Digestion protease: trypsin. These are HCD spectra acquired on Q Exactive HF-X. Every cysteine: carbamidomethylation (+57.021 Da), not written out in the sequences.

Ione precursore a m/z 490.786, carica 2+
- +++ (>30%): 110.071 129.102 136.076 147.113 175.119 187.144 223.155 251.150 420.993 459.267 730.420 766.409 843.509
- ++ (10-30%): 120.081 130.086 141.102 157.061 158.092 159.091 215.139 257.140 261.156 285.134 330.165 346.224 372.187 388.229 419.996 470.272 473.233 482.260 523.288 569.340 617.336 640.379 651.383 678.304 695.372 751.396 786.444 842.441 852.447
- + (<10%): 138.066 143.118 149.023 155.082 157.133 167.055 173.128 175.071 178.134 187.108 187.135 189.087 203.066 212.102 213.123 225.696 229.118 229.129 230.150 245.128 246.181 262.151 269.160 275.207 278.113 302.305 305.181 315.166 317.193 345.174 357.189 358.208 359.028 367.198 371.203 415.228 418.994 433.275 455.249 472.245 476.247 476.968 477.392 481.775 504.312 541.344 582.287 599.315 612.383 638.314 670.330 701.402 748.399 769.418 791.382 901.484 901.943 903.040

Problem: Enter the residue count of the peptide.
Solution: 9 residues in total.

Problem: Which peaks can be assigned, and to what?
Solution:
  110.071 Imm-H
  158.092 y1-17
  175.119 y1
  223.155 a2
  251.150 b2
  346.224 b3-18
  358.208 y3-17
  481.775 parent-18^2
  617.336 y6
  730.420 y7
  843.509 y8

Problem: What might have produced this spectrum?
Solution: HLLGGQSIR (95%)